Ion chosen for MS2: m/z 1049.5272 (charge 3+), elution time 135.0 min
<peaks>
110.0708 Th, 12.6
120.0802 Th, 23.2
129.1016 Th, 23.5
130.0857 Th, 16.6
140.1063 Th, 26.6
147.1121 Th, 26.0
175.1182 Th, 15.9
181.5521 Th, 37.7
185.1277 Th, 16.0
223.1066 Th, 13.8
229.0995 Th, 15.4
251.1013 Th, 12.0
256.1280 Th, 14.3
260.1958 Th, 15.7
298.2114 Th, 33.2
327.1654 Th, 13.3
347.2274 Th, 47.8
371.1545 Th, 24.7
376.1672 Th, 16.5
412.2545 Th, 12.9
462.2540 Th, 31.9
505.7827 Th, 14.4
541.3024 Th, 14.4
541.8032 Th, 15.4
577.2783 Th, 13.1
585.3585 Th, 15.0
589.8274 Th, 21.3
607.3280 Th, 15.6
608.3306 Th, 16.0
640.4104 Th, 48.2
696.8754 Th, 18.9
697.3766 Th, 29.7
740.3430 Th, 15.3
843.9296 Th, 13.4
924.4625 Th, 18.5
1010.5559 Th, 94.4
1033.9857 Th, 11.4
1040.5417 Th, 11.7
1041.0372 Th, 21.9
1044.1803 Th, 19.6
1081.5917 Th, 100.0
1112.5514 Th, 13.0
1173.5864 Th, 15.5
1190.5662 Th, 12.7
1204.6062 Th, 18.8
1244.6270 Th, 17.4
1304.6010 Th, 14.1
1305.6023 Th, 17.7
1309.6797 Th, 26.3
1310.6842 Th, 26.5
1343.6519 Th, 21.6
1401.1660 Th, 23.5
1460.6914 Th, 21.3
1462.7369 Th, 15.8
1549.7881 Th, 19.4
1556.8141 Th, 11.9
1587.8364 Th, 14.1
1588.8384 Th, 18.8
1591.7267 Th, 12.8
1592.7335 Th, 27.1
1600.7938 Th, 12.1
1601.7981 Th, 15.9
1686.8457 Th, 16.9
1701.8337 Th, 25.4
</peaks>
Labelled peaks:
| m/z | ion |
|---|---|
| 110.0708 | Imm-H |
| 120.0802 | b2-NH3^2 |
| 129.1016 | y1-H2O |
| 130.0857 | y1-NH3 |
| 147.1121 | y1 |
| 229.0995 | int(PM) |
| 256.1280 | int(SAP) |
| 260.1958 | y2 |
| 327.1654 | int(APSA) |
| 347.2274 | y3 |
| 371.1545 | int(PSAD) |
| 376.1672 | int(PMF) |
| 505.7827 | b10^2 |
| 541.3024 | b11^2 |
| 541.8032 | b11^2 13C |
| 589.8274 | b12^2 |
| 640.4104 | b6 |
| 843.9296 | b16^2 |
| 924.4625 | y7 |
| 1010.5559 | b10 |
| 1081.5917 | b11 |
| 1190.5662 | y9 |
| 1204.6062 | b22^2 |
| 1304.6010 | y10 |
| 1305.6023 | y10 13C |
| 1309.6797 | b13 |
| 1310.6842 | b13 13C |
| 1343.6519 | b24^2 |
| 1460.6914 | y12 |
| 1591.7267 | y13 |
| 1686.8457 | b16 |
Assignment: RVIISAPSADAPMFVMGVNHEK[Carbamidomethyl]YDNSLK - medium, 75%

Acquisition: The study's record names Escherichia coli and Homo sapiens. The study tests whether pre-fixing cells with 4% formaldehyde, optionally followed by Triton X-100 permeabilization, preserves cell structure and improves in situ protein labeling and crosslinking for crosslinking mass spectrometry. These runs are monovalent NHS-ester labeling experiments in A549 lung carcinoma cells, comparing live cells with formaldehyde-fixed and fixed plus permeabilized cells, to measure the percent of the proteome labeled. Conditions of this sample: strain: A549; material: cells; treatment: no fixation; dose: 1 mM labeling reagent; time: 30 min labeling; medium: Ham's F-12K with 10% FBS. Proteins were cut into peptides with trypsin. Note that the data were acquired on Orbitrap Eclipse with HCD fragmentation.